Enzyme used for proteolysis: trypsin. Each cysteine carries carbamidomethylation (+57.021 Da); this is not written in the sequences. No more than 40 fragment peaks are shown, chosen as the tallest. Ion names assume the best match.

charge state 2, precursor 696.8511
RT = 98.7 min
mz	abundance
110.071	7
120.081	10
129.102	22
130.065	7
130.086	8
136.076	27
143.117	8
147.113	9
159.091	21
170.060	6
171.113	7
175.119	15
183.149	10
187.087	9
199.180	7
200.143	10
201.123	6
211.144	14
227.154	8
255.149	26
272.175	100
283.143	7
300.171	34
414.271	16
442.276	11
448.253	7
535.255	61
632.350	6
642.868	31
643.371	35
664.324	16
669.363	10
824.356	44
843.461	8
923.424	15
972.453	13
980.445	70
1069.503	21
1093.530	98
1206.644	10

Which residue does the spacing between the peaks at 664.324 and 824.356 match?
With a residue mass of 160.031, cysteine (C) with carbamidomethylation matches the gap of 160.032.

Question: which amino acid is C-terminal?
R, arginine.

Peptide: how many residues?
The peptide has 12 residues.

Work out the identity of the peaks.
* 272.18 = a2
* 1093.53 = y10
* 980.45 = y9
* 824.36 = y7
* 300.17 = b2
* 159.09 = immonium W
* 664.32 = y6
* 175.12 = y1
* 923.42 = y8
* 143.12 = int LG-CO
* 171.11 = int LG
* 448.25 = y4

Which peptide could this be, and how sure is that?
* WILGVCSESVSR: secure

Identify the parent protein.
Erythroid membrane-associated protein (Ermap, Q9JLN5), residues 396 to 407.

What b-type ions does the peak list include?
b2.